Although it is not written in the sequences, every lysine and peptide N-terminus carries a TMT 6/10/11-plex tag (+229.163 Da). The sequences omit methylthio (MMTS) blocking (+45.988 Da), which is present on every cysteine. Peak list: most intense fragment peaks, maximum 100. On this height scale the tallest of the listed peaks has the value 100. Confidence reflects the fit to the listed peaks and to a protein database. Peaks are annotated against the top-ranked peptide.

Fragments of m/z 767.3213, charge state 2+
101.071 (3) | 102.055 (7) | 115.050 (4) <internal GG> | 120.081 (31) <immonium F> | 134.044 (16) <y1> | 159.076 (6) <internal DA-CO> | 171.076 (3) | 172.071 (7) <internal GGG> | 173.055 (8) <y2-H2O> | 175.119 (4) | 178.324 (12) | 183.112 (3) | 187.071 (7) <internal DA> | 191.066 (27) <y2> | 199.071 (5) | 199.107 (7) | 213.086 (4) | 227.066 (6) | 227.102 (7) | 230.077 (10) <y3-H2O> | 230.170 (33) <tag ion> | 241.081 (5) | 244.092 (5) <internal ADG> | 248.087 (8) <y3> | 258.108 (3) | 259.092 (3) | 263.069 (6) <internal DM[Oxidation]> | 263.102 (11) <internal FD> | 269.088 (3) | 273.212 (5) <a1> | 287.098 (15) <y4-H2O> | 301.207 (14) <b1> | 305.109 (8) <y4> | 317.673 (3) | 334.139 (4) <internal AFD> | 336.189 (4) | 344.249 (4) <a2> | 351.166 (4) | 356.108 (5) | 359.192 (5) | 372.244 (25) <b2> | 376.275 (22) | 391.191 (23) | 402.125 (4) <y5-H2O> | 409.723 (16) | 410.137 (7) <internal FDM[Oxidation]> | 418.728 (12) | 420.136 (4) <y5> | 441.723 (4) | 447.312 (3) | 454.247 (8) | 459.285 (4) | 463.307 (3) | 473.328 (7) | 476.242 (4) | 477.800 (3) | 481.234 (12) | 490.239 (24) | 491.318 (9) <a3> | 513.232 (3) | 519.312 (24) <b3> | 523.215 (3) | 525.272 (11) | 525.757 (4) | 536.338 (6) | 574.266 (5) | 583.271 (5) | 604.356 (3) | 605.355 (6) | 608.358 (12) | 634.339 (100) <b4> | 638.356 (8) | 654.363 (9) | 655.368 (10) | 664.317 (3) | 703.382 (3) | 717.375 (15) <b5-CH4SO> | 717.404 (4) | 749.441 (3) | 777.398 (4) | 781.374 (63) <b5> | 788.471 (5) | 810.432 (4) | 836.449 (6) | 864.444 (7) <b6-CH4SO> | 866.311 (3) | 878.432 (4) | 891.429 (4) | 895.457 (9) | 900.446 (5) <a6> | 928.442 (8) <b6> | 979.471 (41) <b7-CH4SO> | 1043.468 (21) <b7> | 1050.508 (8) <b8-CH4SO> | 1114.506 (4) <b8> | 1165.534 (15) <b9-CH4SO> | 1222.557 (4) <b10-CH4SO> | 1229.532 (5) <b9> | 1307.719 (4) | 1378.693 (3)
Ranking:
1. AAFDM[Oxidation]FDADGGGD (almost certain, 99%)
Precursor mass error: -0.8 ppm; Explained intensity: 61%; Bonds covered: 12 of 12; Organism: Mus musculus

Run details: The sample was taken from Mus musculus. Sample conditions: strain: C57BL/6J; material: quadriceps muscle; extract: TiO2 phosphopeptide enrichment (acetyl-lysine flow-through); sex: female; mixed groups: young, aged, aged + Corylin, pooled reference. The peptides come from proteins digested with trypsin. Instrument | Orbitrap Fusion Lumos.